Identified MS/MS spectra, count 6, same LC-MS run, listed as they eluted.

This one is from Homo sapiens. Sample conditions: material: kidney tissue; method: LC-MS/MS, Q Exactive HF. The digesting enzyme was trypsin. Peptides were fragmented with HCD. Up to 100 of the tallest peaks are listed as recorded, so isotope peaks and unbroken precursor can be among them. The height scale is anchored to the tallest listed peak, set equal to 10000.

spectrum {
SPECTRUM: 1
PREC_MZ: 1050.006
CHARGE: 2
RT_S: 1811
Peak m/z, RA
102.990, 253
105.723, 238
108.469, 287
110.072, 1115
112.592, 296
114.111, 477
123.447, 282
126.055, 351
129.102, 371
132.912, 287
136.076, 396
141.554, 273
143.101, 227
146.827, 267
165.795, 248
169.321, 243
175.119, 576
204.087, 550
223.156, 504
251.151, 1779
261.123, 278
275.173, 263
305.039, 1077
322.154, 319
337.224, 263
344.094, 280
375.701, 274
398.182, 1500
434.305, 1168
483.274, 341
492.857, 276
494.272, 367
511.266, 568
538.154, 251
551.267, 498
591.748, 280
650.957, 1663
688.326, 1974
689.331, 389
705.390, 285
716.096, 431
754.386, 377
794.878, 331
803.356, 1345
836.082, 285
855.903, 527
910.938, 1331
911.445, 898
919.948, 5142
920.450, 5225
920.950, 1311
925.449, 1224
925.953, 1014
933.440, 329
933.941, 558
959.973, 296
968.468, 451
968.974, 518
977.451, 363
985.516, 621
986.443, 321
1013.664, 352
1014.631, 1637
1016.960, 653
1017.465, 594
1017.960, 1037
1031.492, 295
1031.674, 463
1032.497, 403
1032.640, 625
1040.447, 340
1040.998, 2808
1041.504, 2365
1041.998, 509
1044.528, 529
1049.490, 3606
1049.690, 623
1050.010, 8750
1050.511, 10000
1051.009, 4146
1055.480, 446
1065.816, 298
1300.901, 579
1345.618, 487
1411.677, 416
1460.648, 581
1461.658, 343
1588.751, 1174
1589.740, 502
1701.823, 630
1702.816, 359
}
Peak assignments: 110.07 -> imm. H; 129.10 -> y1-H2O+; 136.08 -> imm. Y; 223.16 -> internal HI-CO; 251.15 -> internal HI; 261.12 -> b2+; 398.18 -> b3+; 483.27 -> a4+; 494.27 -> internal HIKD; 511.27 -> b4+; 551.27 -> y5+; 688.33 -> y6+; 689.33 -> y6+ M+1; 754.39 -> b6+; 794.88 -> y14++; 803.36 -> y7+; 910.94 -> y16-H2O++; 911.45 -> y16-H2O++ M+1; 919.95 -> y16++; 920.45 -> y16++ M+1; 920.95 -> y16++ M+2; 933.44 -> b16++; 933.94 -> b16++ M+1; 959.97 -> y17-NH3++; 968.47 -> y17++; 968.97 -> y17++ M+1; 1041.00 -> parent-H2O++; 1041.50 -> parent-H2O++ M+1; 1042.00 -> parent-H2O++ M+2; 1044.53 -> y9+; 1050.01 -> parent++; 1050.51 -> parent++ M+1; 1051.01 -> parent++ M+2; 1055.48 -> b9+; 1345.62 -> y12+; 1411.68 -> b12+; 1460.65 -> y13+; 1461.66 -> y13+ M+1; 1588.75 -> y14+; 1701.82 -> y15+; 1702.82 -> y15+ M+1
Proposed peptide: YPHIKDGEDLKDHSTESK
Conf.: very high, 99%
Modifications: none
Monoisotopic mass: 2097.9967 Da
Order not shown by the fragments: G7-D9, L10-K11, S14-E16, S17-K18

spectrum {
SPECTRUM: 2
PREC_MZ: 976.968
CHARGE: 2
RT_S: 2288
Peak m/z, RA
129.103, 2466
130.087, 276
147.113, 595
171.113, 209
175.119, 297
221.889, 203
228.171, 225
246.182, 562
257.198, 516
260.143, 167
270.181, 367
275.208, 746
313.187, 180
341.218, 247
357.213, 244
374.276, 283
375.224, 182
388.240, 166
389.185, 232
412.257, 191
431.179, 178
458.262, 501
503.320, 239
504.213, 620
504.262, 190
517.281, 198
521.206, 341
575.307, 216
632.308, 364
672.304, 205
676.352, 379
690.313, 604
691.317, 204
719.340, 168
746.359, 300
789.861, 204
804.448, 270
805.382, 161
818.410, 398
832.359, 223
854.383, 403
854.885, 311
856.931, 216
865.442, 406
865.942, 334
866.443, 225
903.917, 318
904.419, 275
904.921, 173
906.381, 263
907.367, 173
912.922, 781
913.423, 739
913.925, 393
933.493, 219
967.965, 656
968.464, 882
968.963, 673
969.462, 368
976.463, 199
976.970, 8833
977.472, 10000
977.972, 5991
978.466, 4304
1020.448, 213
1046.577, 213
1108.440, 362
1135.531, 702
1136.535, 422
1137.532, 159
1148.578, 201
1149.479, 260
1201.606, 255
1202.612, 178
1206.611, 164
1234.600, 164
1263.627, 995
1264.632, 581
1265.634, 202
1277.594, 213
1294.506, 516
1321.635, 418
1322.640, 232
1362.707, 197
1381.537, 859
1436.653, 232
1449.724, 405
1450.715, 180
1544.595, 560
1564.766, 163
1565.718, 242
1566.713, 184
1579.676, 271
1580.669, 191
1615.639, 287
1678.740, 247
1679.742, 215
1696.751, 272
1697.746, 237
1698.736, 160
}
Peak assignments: 129.10 -> y1-H2O+; 130.09 -> y1-NH3+; 147.11 -> y1+; 228.17 -> y2-H2O+; 246.18 -> y2+; 257.20 -> b2+; 357.21 -> y3-H2O+; 375.22 -> y3+; 388.24 -> b3+; 389.19 -> internal KME; 431.18 -> internal EDSV; 504.21 -> internal KMED; 504.26 -> y4+; 517.28 -> b4+; 575.31 -> y5+; 632.31 -> b5+; 676.35 -> y6+; 719.34 -> b6+; 789.86 -> b14++; 818.41 -> b7+; 854.38 -> b15++; 854.89 -> b15++ M+1; 903.92 -> b16++; 904.42 -> b16++ M+1; 904.92 -> b16++ M+2; 912.92 -> y16++; 913.42 -> y16++ M+1; 913.93 -> y16++ M+2; 967.97 -> parent-H2O++; 968.46 -> parent-NH3++; 968.96 -> parent-NH3++ M+1; 969.46 -> parent-NH3++ M+2; 976.97 -> parent++; 977.47 -> parent++ M+1; 977.97 -> parent++ M+2; 978.47 -> parent++ M+3; 1135.53 -> y10+; 1136.54 -> y10+ M+1; 1137.53 -> y10+ M+2; 1234.60 -> y11+; 1277.59 -> b11+; 1321.64 -> y12+; 1322.64 -> y12+ M+1; 1436.65 -> y13+; 1678.74 -> y15-H2O+; 1679.74 -> y15-H2O+ M+1; 1696.75 -> y15+; 1697.75 -> y15+ M+1; 1698.74 -> y15+ M+2
Proposed peptide: KKMEDSVGC[Carbamidomethyl]LETAEEVK
Conf.: very high, 99%
Modifications: carbamidomethylation on C9
Monoisotopic mass: 1951.9231 Da
Order not shown by the fragments: G8-E11

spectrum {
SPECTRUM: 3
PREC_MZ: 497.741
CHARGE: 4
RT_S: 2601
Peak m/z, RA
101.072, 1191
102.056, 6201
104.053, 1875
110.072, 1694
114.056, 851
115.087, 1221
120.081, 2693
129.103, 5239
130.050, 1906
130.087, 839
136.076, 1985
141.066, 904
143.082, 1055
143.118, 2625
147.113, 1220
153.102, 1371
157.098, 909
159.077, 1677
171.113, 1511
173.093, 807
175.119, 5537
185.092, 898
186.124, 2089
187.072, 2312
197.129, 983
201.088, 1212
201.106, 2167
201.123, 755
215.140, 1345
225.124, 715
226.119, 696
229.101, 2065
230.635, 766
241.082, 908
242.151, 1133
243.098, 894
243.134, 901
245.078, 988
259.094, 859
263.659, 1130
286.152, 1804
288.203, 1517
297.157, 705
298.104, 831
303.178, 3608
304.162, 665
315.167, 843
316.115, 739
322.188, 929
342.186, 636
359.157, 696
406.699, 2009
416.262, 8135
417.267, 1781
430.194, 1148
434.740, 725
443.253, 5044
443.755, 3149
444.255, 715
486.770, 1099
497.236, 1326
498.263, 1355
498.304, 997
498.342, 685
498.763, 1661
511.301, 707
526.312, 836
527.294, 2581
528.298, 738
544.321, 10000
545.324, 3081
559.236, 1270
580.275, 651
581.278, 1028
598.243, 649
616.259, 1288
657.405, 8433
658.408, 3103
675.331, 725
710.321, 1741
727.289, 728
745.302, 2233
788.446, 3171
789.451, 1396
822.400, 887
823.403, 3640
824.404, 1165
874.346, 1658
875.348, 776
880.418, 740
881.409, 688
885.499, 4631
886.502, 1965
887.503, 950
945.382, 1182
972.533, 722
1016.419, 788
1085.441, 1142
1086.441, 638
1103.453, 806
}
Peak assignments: 101.07 -> imm. Q; 102.06 -> imm. E; 104.05 -> imm. M; 115.09 -> internal AA-CO; 141.07 -> internal AS-H2O; 143.08 -> internal AA; 157.10 -> internal SP-CO; 159.08 -> internal AS; 173.09 -> internal EA-CO; 175.12 -> y1+; 185.09 -> internal SP; 186.12 -> b2+; 187.07 -> internal EG; 201.09 -> internal EA; 201.11 -> internal PM-CO; 229.10 -> internal PM; 241.08 -> internal EE-H2O; 242.15 -> internal LQ; 245.08 -> internal ED; 259.09 -> internal EE; 286.15 -> y2-NH3+; 297.16 -> b3-H2O+; 298.10 -> internal EGE-H2O; 303.18 -> y2+; 315.17 -> b3+; 316.12 -> internal EGE; 342.19 -> internal PML; 359.16 -> internal EAAS; 416.26 -> y3+; 417.27 -> y3+ M+1; 430.19 -> b4+; 434.74 -> y7-NH3++; 443.25 -> y7++; 443.76 -> y7++ M+1; 444.26 -> y7++ M+2; 486.77 -> y8++; 526.31 -> y4-H2O+; 527.29 -> y4-NH3+; 528.30 -> y4-NH3+ M+1; 544.32 -> y4+; 545.32 -> y4+ M+1; 559.24 -> b5+; 598.24 -> b6-H2O+; 616.26 -> b6+; 657.41 -> y5+; 658.41 -> y5+ M+1; 727.29 -> b7-H2O+; 745.30 -> b7+; 788.45 -> y6+; 789.45 -> y6+ M+1; 874.35 -> b8+; 875.35 -> b8+ M+1; 885.50 -> y7+; 886.50 -> y7+ M+1; 887.50 -> y7+ M+2; 945.38 -> b9+; 972.53 -> y8+; 1016.42 -> b10+; 1085.44 -> b11-H2O+; 1086.44 -> b11-H2O+ M+1; 1103.45 -> b11+
Proposed peptide: GKEDEGEEAASPMLQIQR
Conf.: very high, 99%
Modifications: none
Monoisotopic mass: 1986.9317 Da
Order not shown by the fragments: G1-K2

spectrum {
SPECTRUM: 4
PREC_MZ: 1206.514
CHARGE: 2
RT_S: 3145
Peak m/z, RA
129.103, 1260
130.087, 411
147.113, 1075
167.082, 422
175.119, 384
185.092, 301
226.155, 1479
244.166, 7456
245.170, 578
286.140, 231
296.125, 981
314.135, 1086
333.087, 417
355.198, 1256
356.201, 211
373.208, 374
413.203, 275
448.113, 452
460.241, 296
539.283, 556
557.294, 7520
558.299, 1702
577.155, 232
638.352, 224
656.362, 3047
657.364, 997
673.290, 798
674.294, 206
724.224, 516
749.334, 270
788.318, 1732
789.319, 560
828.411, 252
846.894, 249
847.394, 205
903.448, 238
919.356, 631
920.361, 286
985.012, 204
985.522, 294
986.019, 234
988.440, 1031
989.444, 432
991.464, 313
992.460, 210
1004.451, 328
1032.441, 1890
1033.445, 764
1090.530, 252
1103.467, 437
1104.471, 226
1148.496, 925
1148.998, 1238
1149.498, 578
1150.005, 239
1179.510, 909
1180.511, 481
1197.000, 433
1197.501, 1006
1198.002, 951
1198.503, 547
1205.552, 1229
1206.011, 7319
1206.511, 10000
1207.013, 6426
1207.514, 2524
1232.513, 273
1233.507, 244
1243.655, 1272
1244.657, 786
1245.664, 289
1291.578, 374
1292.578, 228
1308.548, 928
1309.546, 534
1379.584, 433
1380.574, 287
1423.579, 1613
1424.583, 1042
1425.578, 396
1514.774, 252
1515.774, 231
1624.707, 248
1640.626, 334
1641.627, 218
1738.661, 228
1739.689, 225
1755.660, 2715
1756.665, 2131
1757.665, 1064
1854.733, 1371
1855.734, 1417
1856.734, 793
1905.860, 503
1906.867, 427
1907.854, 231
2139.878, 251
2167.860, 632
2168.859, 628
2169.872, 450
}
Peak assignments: 129.10 -> y1-H2O+; 130.09 -> y1-NH3+; 147.11 -> y1+; 167.08 -> internal PS-H2O; 185.09 -> internal PS; 226.16 -> y2-H2O+; 244.17 -> y2+; 245.17 -> y2+ M+1; 296.13 -> internal PSE-H2O; 314.14 -> internal PSE; 333.09 -> internal DC[Carbamidomethyl]G; 355.20 -> y3-H2O+; 356.20 -> y3-H2O+ M+1; 373.21 -> y3+; 413.20 -> internal VPSE; 448.11 -> internal DC[Carbamidomethyl]GD; 460.24 -> y4+; 539.28 -> y5-H2O+; 557.29 -> y5+; 558.30 -> y5+ M+1; 638.35 -> y6-H2O+; 656.36 -> y6+; 657.36 -> y6+ M+1; 673.29 -> b6+; 674.29 -> b6+ M+1; 788.32 -> b7+; 789.32 -> b7+ M+1; 828.41 -> y8+; 919.36 -> b8+; 920.36 -> b8+ M+1; 988.44 -> y9+; 989.44 -> y9+ M+1; 1004.45 -> a9+; 1032.44 -> b9+; 1033.45 -> b9+ M+1; 1103.47 -> y10+; 1104.47 -> y10+ M+1; 1148.50 -> y20++; 1149.00 -> y20++ M+1; 1149.50 -> y20++ M+2; 1150.01 -> y20++ M+3; 1179.51 -> b10+; 1180.51 -> b10+ M+1; 1197.00 -> parent-H2O++; 1197.50 -> parent-NH3++; 1198.00 -> parent-NH3++ M+1; 1198.50 -> parent-NH3++ M+2; 1206.01 -> parent++; 1206.51 -> parent++ M+1; 1207.01 -> parent++ M+2; 1207.51 -> parent++ M+3; 1232.51 -> y11+; 1233.51 -> y11+ M+1; 1308.55 -> b11+; 1309.55 -> b11+ M+1; 1379.58 -> y12+; 1423.58 -> b12+; 1424.58 -> b12+ M+1; 1425.58 -> b12+ M+2; 1640.63 -> b14+; 1641.63 -> b14+ M+1; 1755.66 -> b15+; 1756.67 -> b15+ M+1; 1757.67 -> b15+ M+2; 1854.73 -> b16+; 1855.73 -> b16+ M+1; 1856.73 -> b16+ M+2; 2167.86 -> b19+; 2168.86 -> b19+ M+1; 2169.87 -> b19+ M+2
Proposed peptide: DSAQRDDMIFEDC[Carbamidomethyl]GDVPSEPK as its M+1 isotope
Conf.: high, 90%
Modifications: carbamidomethylation on C13
Monoisotopic mass: 2410.0053 Da
Order not shown by the fragments: S2-D6

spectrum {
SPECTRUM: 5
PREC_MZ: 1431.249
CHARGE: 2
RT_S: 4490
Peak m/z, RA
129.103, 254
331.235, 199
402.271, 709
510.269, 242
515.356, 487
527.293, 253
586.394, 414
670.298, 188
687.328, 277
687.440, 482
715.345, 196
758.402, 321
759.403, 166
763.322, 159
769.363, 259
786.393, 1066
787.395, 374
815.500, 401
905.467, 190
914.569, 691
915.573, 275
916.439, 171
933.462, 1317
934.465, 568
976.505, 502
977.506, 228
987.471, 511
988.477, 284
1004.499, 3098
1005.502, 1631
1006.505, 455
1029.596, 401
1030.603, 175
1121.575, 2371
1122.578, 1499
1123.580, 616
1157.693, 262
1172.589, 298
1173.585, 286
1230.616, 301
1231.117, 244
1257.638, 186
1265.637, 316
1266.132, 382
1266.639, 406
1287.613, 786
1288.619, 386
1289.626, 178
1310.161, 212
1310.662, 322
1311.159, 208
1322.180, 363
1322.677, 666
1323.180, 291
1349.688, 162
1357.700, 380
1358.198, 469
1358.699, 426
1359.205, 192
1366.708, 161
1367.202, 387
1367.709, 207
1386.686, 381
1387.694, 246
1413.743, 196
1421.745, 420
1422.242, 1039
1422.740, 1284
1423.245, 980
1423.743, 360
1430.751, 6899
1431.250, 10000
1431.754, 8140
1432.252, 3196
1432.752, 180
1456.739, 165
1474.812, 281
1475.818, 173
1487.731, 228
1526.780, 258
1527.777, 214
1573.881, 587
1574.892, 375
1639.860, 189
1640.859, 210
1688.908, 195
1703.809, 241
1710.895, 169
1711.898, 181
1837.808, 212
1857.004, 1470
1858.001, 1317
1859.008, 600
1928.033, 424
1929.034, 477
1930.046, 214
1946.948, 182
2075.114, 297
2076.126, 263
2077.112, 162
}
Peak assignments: 129.10 -> y1-H2O+; 331.24 -> y3+; 402.27 -> y4+; 510.27 -> b5-NH3+; 515.36 -> y5+; 527.29 -> b5+; 586.39 -> y6+; 670.30 -> b6-NH3+; 687.33 -> b6+; 687.44 -> y7+; 758.40 -> a7+; 759.40 -> a7+ M+1; 769.36 -> b7-NH3+; 786.39 -> b7+; 787.40 -> b7+ M+1; 815.50 -> y8+; 905.47 -> a8+; 914.57 -> y9+; 915.57 -> y9+ M+1; 933.46 -> b8+; 934.47 -> b8+ M+1; 976.51 -> a9+; 977.51 -> a9+ M+1; 987.47 -> b9-NH3+; 988.48 -> b9-NH3+ M+1; 1004.50 -> b9+; 1005.50 -> b9+ M+1; 1006.51 -> b9+ M+2; 1029.60 -> y10+; 1030.60 -> y10+ M+1; 1157.69 -> y11+; 1172.59 -> b11+; 1173.59 -> b11+ M+1; 1265.64 -> b24++; 1266.13 -> b24++ M+1; 1266.64 -> b24++ M+2; 1287.61 -> b12+; 1288.62 -> b12+ M+1; 1289.63 -> b12+ M+2; 1310.16 -> y25++; 1310.66 -> y25++ M+1; 1311.16 -> y25++ M+2; 1322.18 -> b25++; 1322.68 -> b25++ M+1; 1323.18 -> b25++ M+2; 1357.70 -> b26++; 1358.20 -> b26++ M+1; 1358.70 -> a13+; 1366.71 -> y26++; 1367.20 -> y26++ M+1; 1367.71 -> y26++ M+2; 1386.69 -> b13+; 1387.69 -> b13+ M+1; 1421.75 -> parent-H2O++; 1422.24 -> parent-NH3++; 1422.74 -> parent-NH3++ M+1; 1423.25 -> parent-NH3++ M+2; 1423.74 -> parent-NH3++ M+3; 1430.75 -> parent++; 1431.25 -> parent++ M+1; 1431.75 -> parent++ M+2; 1432.25 -> parent++ M+3; 1474.81 -> y14+; 1475.82 -> y14+ M+1; 1487.73 -> b14+; 1573.88 -> y15+; 1574.89 -> y15+ M+1; 1688.91 -> y16+; 1703.81 -> b16+; 1857.00 -> y18+; 1858.00 -> y18+ M+1; 1859.01 -> y18+ M+2; 1928.03 -> y19+; 1929.03 -> y19+ M+1; 1930.05 -> y19+ M+2; 1946.95 -> b18+; 2075.11 -> y20+; 2076.13 -> y20+ M+1
Proposed peptide: KLGNNC[Carbamidomethyl]VFAPADVTSEKDVQTALALAK as its M+1 isotope
Conf.: high, 90%
Modifications: carbamidomethylation on C6
Monoisotopic mass: 2859.4800 Da
Order not shown by the fragments: G3-N5, P10-A11, S15-E16

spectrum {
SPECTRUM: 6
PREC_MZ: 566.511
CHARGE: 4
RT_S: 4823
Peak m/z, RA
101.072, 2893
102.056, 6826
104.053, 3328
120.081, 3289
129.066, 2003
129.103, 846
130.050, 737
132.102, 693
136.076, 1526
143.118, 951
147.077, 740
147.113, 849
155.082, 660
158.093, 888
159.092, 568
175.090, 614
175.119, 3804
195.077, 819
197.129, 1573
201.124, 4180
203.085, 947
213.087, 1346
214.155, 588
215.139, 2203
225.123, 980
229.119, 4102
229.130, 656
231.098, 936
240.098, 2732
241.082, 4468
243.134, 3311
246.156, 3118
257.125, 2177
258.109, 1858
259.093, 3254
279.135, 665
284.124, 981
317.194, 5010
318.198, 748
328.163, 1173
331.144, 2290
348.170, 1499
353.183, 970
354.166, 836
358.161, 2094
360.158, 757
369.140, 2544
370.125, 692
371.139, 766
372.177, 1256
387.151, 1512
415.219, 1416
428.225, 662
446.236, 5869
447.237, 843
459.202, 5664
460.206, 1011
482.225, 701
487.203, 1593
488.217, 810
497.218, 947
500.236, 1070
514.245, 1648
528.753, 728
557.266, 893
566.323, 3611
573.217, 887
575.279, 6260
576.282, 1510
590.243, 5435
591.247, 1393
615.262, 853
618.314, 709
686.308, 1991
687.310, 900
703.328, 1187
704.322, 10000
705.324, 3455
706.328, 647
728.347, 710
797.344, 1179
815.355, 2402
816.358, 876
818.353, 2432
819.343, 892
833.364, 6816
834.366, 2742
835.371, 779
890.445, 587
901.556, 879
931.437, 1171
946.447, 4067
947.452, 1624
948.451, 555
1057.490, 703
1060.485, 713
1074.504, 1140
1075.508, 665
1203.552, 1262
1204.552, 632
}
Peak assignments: 101.07 -> imm. Q; 102.06 -> imm. E; 104.05 -> imm. M; 158.09 -> y1-NH3+; 175.09 -> a2+; 175.12 -> y1+; 201.12 -> internal LD-CO; 203.09 -> b2+; 215.14 -> internal LE-CO; 225.12 -> internal LE-H2O; 229.12 -> internal LD; 229.13 -> y2-NH3+; 231.10 -> internal EE-CO; 240.10 -> internal EQ-H2O; 241.08 -> internal EE-H2O; 243.13 -> internal LE; 246.16 -> y2+; 257.13 -> internal QQ; 258.11 -> internal EQ; 259.09 -> internal EE; 279.14 -> y5-H2O++; 317.19 -> y3+; 318.20 -> y3+ M+1; 328.16 -> internal AQQ; 331.14 -> b3+; 354.17 -> internal LEE-H2O; 358.16 -> internal DLE; 360.16 -> internal MLD; 369.14 -> internal EEQ-H2O; 372.18 -> internal LEE; 387.15 -> internal EEQ; 428.23 -> y4-H2O+; 446.24 -> y4+; 447.24 -> y4+ M+1; 459.20 -> b4+; 460.21 -> b4+ M+1; 487.20 -> internal DLEE; 488.22 -> internal QMLD; 500.24 -> internal LEEQ; 528.75 -> y9-H2O++; 557.27 -> y5-H2O+; 573.22 -> b5-NH3+; 575.28 -> y5+; 576.28 -> y5+ M+1; 590.24 -> b5+; 591.25 -> b5+ M+1; 703.33 -> b6+; 704.32 -> y6+; 705.32 -> y6+ M+1; 706.33 -> y6+ M+2; 815.36 -> y7-H2O+; 816.36 -> y7-H2O+ M+1; 818.35 -> b7+; 833.36 -> y7+; 834.37 -> y7+ M+1; 835.37 -> y7+ M+2; 931.44 -> b8+; 946.45 -> y8+; 947.45 -> y8+ M+1; 948.45 -> y8+ M+2; 1057.49 -> y9-NH3+; 1060.49 -> b9+; 1074.50 -> y9+; 1075.51 -> y9+ M+1; 1203.55 -> y10+; 1204.55 -> y10+ M+1
Proposed peptide: MAQQMLDLEEQLEEEEAAR
Conf.: very high, 99%
Modifications: none
Monoisotopic mass: 2262.0144 Da
Order not shown by the fragments: M1-A2